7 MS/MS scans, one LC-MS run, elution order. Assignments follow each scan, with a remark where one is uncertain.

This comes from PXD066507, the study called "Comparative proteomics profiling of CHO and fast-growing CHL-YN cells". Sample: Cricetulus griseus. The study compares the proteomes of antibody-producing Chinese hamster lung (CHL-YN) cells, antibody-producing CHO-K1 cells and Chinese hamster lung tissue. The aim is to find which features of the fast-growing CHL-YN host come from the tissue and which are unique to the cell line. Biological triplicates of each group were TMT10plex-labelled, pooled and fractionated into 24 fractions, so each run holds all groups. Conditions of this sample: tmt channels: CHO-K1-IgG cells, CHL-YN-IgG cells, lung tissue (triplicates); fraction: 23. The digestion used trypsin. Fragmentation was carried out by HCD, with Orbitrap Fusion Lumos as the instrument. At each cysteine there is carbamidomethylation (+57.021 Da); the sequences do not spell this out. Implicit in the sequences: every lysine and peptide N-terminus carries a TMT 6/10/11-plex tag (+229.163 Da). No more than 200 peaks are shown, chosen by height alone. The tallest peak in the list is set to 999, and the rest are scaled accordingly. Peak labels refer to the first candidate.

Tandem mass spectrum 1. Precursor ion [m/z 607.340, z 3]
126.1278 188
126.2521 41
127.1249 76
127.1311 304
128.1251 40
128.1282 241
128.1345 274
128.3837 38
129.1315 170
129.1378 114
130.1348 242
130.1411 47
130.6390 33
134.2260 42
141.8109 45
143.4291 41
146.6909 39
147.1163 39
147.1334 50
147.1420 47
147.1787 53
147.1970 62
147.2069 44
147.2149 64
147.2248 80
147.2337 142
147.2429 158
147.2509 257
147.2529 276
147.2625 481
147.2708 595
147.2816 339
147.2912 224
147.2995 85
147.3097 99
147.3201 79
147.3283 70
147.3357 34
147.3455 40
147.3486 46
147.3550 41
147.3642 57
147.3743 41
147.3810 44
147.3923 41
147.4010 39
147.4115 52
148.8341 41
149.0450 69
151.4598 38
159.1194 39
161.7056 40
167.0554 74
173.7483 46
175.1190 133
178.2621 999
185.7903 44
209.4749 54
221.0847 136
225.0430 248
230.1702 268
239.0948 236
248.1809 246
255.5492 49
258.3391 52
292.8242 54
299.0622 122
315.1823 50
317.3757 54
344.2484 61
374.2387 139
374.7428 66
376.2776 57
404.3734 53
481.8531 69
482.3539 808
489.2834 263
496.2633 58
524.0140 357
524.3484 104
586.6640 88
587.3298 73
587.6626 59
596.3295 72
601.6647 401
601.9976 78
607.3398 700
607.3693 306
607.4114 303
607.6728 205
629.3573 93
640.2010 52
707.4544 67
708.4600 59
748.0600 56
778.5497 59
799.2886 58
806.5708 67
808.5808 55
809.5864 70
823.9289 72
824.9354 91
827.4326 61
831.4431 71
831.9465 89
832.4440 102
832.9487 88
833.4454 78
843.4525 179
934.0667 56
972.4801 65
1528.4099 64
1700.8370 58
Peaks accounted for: 126.13 [reporter ion]; 127.12 [reporter ion]; 127.13 [reporter ion]; 128.13 [reporter ion]; 128.13 [reporter ion]; 128.13 [reporter ion]; 129.13 [reporter ion]; 129.14 [reporter ion]; 130.13 [reporter ion]; 130.14 [reporter ion]; 175.12 [y1]; 230.17 [intact tag]; 315.18 [b3++]; 374.24 [y4++]; 374.74 [y4++ isotope]; 489.28 [y6++]; 587.33 [y8-H2O++]; 596.33 [y8++]; 601.66 [prec-NH3+++]; 602.00 [prec-NH3+++ isotope]; 607.34 [prec+++]; 607.67 [prec+++ isotope]; 629.36 [b3]; 843.45 [b5]
Sequence: RQDVDTESQKR
Reliability: 0.75
Not ruled out: none found

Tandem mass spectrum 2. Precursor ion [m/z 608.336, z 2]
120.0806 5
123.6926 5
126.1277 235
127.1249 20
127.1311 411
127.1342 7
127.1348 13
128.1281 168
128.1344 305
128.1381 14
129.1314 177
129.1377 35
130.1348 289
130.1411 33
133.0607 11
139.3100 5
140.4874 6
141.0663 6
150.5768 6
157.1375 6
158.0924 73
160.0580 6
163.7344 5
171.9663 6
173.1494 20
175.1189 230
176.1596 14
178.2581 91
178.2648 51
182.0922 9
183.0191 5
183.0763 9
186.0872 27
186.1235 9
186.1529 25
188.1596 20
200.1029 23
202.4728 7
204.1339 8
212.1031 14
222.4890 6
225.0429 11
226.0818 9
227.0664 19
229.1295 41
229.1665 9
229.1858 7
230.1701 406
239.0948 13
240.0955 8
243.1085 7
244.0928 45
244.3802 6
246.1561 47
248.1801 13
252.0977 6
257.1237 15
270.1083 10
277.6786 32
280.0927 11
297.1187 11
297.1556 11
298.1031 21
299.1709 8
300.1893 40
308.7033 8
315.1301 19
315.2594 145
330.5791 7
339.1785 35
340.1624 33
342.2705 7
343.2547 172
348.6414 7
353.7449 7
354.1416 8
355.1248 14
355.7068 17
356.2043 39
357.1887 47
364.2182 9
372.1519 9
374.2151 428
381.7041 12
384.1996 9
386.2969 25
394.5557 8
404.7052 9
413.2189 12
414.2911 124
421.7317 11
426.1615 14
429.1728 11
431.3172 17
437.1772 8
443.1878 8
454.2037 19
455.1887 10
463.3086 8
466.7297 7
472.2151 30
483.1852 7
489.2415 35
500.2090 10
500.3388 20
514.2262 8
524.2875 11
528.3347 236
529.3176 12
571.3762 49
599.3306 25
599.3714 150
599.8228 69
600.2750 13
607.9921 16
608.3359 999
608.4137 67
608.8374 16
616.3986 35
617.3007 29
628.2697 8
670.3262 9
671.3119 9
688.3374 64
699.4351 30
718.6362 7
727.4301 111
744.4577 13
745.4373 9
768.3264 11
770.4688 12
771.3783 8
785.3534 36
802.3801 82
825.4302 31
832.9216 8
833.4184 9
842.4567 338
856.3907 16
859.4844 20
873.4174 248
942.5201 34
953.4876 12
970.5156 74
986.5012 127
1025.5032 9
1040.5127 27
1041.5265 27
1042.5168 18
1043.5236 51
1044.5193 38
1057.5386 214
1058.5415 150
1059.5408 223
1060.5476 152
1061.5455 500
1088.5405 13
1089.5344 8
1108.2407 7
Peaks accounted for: 126.13 [reporter ion]; 127.12 [reporter ion]; 127.13 [reporter ion]; 127.13 [reporter ion]; 127.13 [reporter ion]; 128.13 [reporter ion]; 128.13 [reporter ion]; 128.14 [reporter ion]; 129.13 [reporter ion]; 129.14 [reporter ion]; 130.13 [reporter ion]; 130.14 [reporter ion]; 158.09 [y1-NH3]; 175.12 [y1]; 186.09 [internal AN]; 200.10 [internal AQ]; 229.13 [y2-NH3]; 230.17 [intact tag]; 244.09 [internal QD]; 246.16 [y2]; 257.12 [internal ANA]; 315.13 [internal AQD]; 315.26 [a1]; 343.25 [b1]; 356.20 [y3-H2O]; 357.19 [y3-NH3]; 372.15 [internal QDQ]; 374.22 [y3]; 386.30 [a2]; 414.29 [b2]; 429.17 [internal NAQD]; 443.19 [internal AQDQ]; 472.22 [y4-NH3]; 489.24 [y4]; 500.34 [a3]; 528.33 [b3]; 571.38 [a4]; 599.33 [prec-H2O++]; 599.37 [b4]; 599.82 [prec-NH3++]; 600.28 [y5-NH3]; 608.34 [prec++]; 608.84 [prec++ isotope]; 617.30 [y5]; 670.33 [y6-H2O]; 671.31 [y6-NH3]; 688.34 [y6]; 699.44 [a5]; 727.43 [b5]; 785.35 [y7-NH3]; 802.38 [y7]; 825.43 [b6-NH3]; 842.46 [b6]; 856.39 [y8-NH3]; 873.42 [y8]; 942.52 [a7]; 953.49 [b7-NH3]; 970.52 [b7]
Sequence: LANAQDQAR
Reliability: 0.99
Not ruled out: none found

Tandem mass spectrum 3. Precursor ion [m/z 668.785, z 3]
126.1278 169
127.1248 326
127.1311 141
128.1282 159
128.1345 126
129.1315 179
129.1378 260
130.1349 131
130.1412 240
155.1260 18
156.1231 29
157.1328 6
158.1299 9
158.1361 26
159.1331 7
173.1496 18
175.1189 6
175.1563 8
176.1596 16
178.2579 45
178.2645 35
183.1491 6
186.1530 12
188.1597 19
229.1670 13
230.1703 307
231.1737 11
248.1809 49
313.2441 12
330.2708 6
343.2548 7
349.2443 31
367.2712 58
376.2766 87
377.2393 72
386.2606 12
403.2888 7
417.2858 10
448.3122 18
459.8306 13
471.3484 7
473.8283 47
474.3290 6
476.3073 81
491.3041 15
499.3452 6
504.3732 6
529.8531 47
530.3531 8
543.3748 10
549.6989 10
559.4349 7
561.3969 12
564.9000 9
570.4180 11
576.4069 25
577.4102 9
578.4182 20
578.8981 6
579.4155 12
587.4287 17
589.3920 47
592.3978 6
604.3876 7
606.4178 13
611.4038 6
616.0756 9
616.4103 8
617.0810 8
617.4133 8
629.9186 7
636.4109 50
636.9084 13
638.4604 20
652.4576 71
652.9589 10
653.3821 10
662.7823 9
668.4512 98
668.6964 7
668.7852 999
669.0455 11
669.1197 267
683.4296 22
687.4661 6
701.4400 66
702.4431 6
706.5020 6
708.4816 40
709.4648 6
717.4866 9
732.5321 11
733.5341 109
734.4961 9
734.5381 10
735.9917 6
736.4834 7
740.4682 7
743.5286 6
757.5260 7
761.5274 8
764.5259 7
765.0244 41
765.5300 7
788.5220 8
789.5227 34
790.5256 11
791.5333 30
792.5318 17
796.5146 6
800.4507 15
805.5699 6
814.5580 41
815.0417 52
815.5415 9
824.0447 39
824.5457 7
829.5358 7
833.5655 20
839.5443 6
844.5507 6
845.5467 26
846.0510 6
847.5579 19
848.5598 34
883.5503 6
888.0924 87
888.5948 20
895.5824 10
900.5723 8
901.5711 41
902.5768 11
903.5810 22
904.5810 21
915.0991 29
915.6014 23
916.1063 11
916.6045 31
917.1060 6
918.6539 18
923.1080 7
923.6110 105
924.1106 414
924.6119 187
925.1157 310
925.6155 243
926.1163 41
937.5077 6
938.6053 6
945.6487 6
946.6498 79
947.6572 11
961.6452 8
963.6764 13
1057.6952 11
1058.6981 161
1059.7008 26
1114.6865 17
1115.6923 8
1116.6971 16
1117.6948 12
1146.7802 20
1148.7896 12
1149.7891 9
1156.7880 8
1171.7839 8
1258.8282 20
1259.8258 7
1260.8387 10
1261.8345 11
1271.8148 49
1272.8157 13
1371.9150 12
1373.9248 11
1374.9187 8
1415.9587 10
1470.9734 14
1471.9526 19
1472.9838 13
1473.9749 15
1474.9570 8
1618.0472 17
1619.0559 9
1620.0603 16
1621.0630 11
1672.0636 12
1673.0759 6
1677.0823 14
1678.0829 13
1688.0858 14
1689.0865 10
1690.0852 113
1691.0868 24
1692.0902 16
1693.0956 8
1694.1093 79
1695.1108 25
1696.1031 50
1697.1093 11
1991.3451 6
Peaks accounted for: 126.13 [reporter ion]; 127.12 [reporter ion]; 127.13 [reporter ion]; 128.13 [reporter ion]; 128.13 [reporter ion]; 129.13 [reporter ion]; 129.14 [reporter ion]; 130.13 [reporter ion]; 130.14 [reporter ion]; 230.17 [intact tag]; 231.17 [intact tag isotope]; 349.24 [a1]; 367.27 [y2++]; 376.28 [y1]; 377.24 [b1]; 448.31 [a2]; 473.83 [b4++]; 474.33 [b4++ isotope]; 476.31 [b2]; 529.85 [y5++]; 530.35 [y5++ isotope]; 543.37 [y8+++]; 561.40 [a3]; 570.42 [internal VIK]; 578.90 [b6++]; 589.39 [b3]; 636.41 [b7++]; 636.91 [b7++ isotope]; 662.78 [prec-H2O+++]; 668.79 [prec+++]; 669.12 [prec+++ isotope]; 683.43 [internal KPID]; 708.48 [y6++]; 733.53 [y2]; 734.54 [y2 isotope]; 765.02 [y7++]; 765.53 [y7++ isotope]; 814.56 [y8++]; 815.04 [b8++]; 815.54 [b8++ isotope]; 848.56 [y3]; 918.65 [a4]; 946.65 [b4]; 947.66 [b4 isotope]; 961.65 [y4]; 1058.70 [y5]; 1059.70 [y5 isotope]; 1156.79 [b6]; 1271.81 [b7]; 1272.82 [b7 isotope]; 1415.96 [y6]
Sequence: FVIKPIDKK
Reliability: 0.99
Not ruled out: none found

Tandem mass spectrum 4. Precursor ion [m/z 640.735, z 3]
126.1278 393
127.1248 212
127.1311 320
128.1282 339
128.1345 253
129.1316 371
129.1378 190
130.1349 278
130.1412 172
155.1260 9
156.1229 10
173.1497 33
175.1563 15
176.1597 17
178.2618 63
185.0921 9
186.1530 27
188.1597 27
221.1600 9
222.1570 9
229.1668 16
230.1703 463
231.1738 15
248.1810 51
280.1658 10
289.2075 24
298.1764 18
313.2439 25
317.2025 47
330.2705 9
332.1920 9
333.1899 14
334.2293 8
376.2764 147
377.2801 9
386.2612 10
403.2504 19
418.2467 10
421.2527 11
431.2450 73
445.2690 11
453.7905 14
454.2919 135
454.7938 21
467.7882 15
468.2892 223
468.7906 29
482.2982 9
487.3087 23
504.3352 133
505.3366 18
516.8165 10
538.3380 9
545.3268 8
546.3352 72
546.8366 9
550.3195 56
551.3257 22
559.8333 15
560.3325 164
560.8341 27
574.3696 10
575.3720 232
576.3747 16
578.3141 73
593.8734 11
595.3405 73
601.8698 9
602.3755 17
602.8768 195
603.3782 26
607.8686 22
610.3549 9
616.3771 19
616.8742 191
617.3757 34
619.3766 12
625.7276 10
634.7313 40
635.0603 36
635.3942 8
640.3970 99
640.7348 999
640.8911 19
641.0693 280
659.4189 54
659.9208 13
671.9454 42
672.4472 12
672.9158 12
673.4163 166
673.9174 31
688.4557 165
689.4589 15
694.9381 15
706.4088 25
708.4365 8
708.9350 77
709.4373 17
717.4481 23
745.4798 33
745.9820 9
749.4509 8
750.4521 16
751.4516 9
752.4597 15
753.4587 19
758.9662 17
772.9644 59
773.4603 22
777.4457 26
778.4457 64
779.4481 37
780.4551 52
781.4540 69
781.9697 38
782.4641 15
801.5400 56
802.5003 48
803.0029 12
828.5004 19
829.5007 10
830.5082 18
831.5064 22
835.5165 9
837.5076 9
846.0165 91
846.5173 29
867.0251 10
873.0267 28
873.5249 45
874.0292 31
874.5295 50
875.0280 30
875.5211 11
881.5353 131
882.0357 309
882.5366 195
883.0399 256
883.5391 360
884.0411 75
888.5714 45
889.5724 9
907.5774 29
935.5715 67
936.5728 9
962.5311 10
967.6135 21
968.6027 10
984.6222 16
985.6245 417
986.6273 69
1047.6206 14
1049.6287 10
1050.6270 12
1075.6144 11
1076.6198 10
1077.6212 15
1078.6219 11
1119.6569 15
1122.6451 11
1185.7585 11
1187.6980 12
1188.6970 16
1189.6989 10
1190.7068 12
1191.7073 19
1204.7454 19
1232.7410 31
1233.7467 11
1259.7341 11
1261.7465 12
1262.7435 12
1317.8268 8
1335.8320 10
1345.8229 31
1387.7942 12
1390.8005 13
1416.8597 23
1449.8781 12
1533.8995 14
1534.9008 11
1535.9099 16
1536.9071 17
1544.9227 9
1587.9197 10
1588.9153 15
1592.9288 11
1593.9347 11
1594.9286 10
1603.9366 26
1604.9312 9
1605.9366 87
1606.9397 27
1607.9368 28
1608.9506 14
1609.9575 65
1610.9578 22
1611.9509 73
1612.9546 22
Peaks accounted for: 126.13 [reporter ion]; 127.12 [reporter ion]; 127.13 [reporter ion]; 128.13 [reporter ion]; 128.13 [reporter ion]; 129.13 [reporter ion]; 129.14 [reporter ion]; 130.13 [reporter ion]; 130.14 [reporter ion]; 185.09 [internal PS]; 230.17 [intact tag]; 231.17 [intact tag isotope]; 280.17 [internal PSL-H2O]; 289.21 [a1]; 298.18 [internal PSL]; 317.20 [b1]; 376.28 [y1]; 377.28 [y1 isotope]; 403.25 [a2]; 431.25 [b2]; 468.29 [b4++]; 468.79 [b4++ isotope]; 482.30 [internal PSLLA]; 487.31 [y2-NH3]; 504.34 [y2]; 505.34 [internal FK]; 516.82 [b5++]; 550.32 [a3]; 551.33 [a3 isotope]; 560.33 [b6++]; 560.83 [b6++ isotope]; 575.37 [y3]; 576.37 [y3 isotope]; 578.31 [b3]; 607.87 [b7-H2O++]; 610.35 [internal PSLLAQ]; 616.87 [b7++]; 617.38 [b7++ isotope]; 619.38 [internal NFK]; 634.73 [prec-H2O+++]; 635.06 [prec-H2O+++ isotope]; 635.39 [prec-H2O+++ 2nd isotope]; 640.73 [prec+++]; 641.07 [prec+++ isotope]; 671.95 [y8++]; 672.45 [y8++ isotope]; 673.42 [b8++]; 673.92 [b8++ isotope]; 688.46 [y4]; 689.46 [y4 isotope]; 708.94 [b9++]; 709.44 [b9++ isotope]; 745.48 [y9++]; 745.98 [y9++ isotope]; 772.96 [b10++]; 773.46 [b10++ isotope]; 801.54 [y5]; 802.50 [y10++]; 803.00 [y10++ isotope]; 888.57 [y6]; 889.57 [y6 isotope]; 907.58 [a4]; 935.57 [b4]; 936.57 [b4 isotope]; 967.61 [y7-H2O]; 968.60 [y7-NH3]; 985.62 [y7]; 986.63 [y7 isotope]; 1119.66 [b6]; 1204.75 [a7]; 1232.74 [b7]; 1233.75 [b7 isotope]; 1317.83 [a8]; 1345.82 [b8]; 1416.86 [b9]; 1544.92 [b10]
Sequence: SNFKPSLLAQK
Reliability: 0.99
Not ruled out: none found

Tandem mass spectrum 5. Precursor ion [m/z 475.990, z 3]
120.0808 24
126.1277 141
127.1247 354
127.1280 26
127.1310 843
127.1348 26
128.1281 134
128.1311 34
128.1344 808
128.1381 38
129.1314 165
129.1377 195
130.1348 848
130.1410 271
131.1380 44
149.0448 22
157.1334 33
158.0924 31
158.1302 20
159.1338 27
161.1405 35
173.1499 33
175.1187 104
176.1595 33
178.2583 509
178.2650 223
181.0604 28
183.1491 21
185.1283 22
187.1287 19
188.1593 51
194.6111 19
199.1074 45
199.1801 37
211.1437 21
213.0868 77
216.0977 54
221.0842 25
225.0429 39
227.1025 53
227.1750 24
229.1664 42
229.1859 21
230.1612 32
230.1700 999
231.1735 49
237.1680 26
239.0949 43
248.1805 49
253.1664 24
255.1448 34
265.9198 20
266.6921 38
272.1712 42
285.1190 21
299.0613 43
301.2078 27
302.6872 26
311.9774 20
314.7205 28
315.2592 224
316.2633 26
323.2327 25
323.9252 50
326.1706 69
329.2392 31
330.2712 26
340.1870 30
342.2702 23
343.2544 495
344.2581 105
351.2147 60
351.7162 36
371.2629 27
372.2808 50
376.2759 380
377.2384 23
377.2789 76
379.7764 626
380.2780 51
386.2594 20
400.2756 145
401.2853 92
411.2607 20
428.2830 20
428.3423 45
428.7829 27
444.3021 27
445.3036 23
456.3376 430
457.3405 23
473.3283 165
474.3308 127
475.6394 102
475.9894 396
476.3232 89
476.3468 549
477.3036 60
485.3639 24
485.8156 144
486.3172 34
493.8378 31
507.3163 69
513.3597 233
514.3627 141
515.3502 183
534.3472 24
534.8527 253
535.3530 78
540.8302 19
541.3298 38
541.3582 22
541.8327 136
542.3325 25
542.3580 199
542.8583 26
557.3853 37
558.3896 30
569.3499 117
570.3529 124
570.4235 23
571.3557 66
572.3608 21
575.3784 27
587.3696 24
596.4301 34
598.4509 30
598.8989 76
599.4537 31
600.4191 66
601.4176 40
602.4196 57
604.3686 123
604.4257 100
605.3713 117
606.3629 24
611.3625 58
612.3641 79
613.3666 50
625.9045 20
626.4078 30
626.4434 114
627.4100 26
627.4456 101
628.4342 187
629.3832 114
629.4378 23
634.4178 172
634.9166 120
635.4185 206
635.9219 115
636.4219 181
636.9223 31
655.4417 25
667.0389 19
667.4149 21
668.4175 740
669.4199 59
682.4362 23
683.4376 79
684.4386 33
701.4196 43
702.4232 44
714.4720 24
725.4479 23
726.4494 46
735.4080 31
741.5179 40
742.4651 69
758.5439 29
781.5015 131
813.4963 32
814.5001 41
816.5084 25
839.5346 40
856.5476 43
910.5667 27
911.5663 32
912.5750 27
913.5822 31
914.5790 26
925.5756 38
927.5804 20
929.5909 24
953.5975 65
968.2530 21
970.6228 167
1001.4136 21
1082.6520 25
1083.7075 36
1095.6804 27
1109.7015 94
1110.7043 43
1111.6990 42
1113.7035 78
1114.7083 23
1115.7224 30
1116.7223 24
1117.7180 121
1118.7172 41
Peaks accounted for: 126.13 [reporter ion]; 127.12 [reporter ion]; 127.13 [reporter ion]; 127.13 [reporter ion]; 127.13 [reporter ion]; 128.13 [reporter ion]; 128.13 [reporter ion]; 128.13 [reporter ion]; 128.14 [reporter ion]; 129.13 [reporter ion]; 129.14 [reporter ion]; 130.13 [reporter ion]; 130.14 [reporter ion]; 131.14 [reporter ion]; 230.17 [intact tag]; 231.17 [intact tag isotope]; 266.69 [y2++]; 314.72 [y3-NH3++]; 315.26 [a1]; 316.26 [a1 isotope]; 323.23 [y3++]; 326.17 [internal LPD]; 343.25 [b1]; 344.26 [b1 isotope]; 371.26 [y4-NH3++]; 376.28 [y1]; 377.28 [y1 isotope]; 379.78 [y4++]; 380.28 [y4++ isotope]; 428.28 [y5-H2O++]; 428.34 [a2]; 456.34 [b2]; 457.34 [b2 isotope]; 475.99 [prec+++]; 476.32 [prec+++ isotope]; 485.82 [y6++]; 486.32 [y6++ isotope]; 514.36 [y2-H2O]; 515.35 [y2-NH3]; 542.36 [y7++]; 542.86 [y7++ isotope]; 627.45 [y3-H2O]; 628.43 [y3-NH3]; 629.44 [y3-NH3 isotope]; 668.42 [b4]; 669.42 [b4 isotope]; 741.52 [y4-NH3]; 758.54 [y4]; 781.50 [b5]; 856.55 [y5-NH3]; 953.60 [y6-NH3]; 970.62 [y6]; 1083.71 [y7]
Sequence: ILPDILRK
Reliability: 0.98
Not ruled out: none found
From protein: Cystathionine beta-synthase (Cbs, G3HLE8)

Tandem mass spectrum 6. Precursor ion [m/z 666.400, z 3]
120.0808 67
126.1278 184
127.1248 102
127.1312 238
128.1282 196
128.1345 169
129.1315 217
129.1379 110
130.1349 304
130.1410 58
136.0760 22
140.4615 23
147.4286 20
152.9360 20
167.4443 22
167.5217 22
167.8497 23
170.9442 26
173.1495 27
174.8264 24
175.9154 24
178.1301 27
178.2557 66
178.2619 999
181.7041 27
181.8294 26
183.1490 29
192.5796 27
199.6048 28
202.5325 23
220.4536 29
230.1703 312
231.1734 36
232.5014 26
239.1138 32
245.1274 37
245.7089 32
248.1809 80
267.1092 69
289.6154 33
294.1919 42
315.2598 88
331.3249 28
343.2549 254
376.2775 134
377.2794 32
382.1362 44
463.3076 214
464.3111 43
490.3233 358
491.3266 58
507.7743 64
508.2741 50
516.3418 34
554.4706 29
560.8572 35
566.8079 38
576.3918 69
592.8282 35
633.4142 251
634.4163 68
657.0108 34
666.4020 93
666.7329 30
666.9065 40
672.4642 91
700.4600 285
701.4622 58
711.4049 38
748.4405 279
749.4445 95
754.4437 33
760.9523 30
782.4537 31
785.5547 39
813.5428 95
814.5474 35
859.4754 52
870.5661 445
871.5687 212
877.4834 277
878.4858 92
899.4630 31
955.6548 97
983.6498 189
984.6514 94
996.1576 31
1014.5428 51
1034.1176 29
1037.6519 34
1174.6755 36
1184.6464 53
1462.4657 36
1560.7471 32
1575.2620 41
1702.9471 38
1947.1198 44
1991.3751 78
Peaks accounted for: 120.08 [immonium F]; 126.13 [reporter ion]; 127.12 [reporter ion]; 127.13 [reporter ion]; 128.13 [reporter ion]; 128.13 [reporter ion]; 129.13 [reporter ion]; 129.14 [reporter ion]; 130.13 [reporter ion]; 130.14 [reporter ion]; 230.17 [intact tag]; 231.17 [intact tag isotope]; 239.11 [internal HE-CO]; 245.13 [internal FP]; 267.11 [internal HE]; 315.26 [a1]; 343.25 [b1]; 376.28 [y1]; 377.28 [y1 isotope]; 382.14 [internal HED]; 463.31 [y2]; 464.31 [y2 isotope]; 490.32 [b2]; 491.33 [b2 isotope]; 507.77 [y7++]; 508.27 [y7++ isotope]; 560.86 [b8++]; 576.39 [y3]; 592.83 [y9++]; 633.41 [y4]; 634.42 [y4 isotope]; 666.40 [prec+++]; 666.73 [prec+++ isotope]; 672.46 [a4]; 700.46 [b4]; 701.46 [b4 isotope]; 711.40 [b11++]; 748.44 [y5]; 749.44 [y5 isotope]; 754.44 [y12++]; 785.55 [a5]; 813.54 [b5]; 814.55 [b5 isotope]; 859.48 [y6-H2O]; 870.57 [b6]; 871.57 [b6 isotope]; 877.48 [y6]; 878.49 [y6 isotope]; 955.65 [a7]; 983.65 [b7]; 984.65 [b7 isotope]; 1014.54 [y7]; 1184.65 [y9]
Sequence: IFPLLGLHEDGLSK
Reliability: 0.99
Not ruled out: none found
From protein: Conserved oligomeric Golgi complex subunit 4 (Cog4, G3HAF3)

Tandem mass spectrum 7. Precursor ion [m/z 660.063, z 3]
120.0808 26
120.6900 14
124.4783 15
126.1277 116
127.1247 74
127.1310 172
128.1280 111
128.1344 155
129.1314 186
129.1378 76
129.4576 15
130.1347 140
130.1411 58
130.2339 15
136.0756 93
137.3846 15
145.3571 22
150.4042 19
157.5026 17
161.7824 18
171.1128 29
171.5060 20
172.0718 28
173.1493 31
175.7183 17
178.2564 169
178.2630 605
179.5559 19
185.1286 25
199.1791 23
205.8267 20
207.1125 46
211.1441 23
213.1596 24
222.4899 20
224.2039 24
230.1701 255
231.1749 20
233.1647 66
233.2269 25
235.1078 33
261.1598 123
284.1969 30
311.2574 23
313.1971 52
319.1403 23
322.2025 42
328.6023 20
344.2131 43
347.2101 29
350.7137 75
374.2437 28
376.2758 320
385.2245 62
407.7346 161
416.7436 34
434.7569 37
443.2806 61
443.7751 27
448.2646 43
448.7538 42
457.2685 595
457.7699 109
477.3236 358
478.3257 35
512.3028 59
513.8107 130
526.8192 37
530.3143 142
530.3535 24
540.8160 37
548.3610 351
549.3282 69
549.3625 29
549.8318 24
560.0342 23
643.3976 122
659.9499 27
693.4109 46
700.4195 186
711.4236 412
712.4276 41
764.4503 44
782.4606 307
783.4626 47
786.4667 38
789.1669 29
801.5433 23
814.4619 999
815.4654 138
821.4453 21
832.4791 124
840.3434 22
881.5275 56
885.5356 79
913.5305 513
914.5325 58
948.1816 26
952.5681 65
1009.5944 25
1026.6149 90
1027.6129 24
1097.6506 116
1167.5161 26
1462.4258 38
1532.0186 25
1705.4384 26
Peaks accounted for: 126.13 [reporter ion]; 127.12 [reporter ion]; 127.13 [reporter ion]; 128.13 [reporter ion]; 128.13 [reporter ion]; 129.13 [reporter ion]; 129.14 [reporter ion]; 130.13 [reporter ion]; 130.14 [reporter ion]; 136.08 [immonium Y]; 171.11 [internal LG]; 172.07 [internal GN]; 185.13 [internal LA]; 207.11 [internal AY-CO]; 213.16 [internal VL]; 230.17 [intact tag]; 231.17 [intact tag isotope]; 235.11 [internal AY]; 284.20 [internal VLA]; 344.21 [b1]; 347.21 [y4-H2O++]; 376.28 [y1]; 443.28 [b2]; 477.32 [y2]; 478.33 [y2 isotope]; 512.30 [b3-H2O]; 530.31 [b3]; 530.35 [y3-H2O]; 548.36 [y3]; 549.36 [y3 isotope]; 643.40 [b4]; 693.41 [y4-H2O]; 700.42 [b5]; 711.42 [y4]; 712.43 [y4 isotope]; 764.45 [y5-H2O]; 782.46 [y5]; 783.46 [y5 isotope]; 786.47 [a6]; 814.46 [b6]; 815.47 [b6 isotope]; 881.53 [y6]; 885.54 [a7]; 913.53 [b7]; 914.53 [b7 isotope]; 952.57 [y7]; 1009.59 [b8-NH3]; 1026.61 [b8]; 1027.61 [b8 isotope]; 1097.65 [b9]
Sequence: NVSLGNVLAVAYATK
Reliability: 0.99
Not ruled out: none found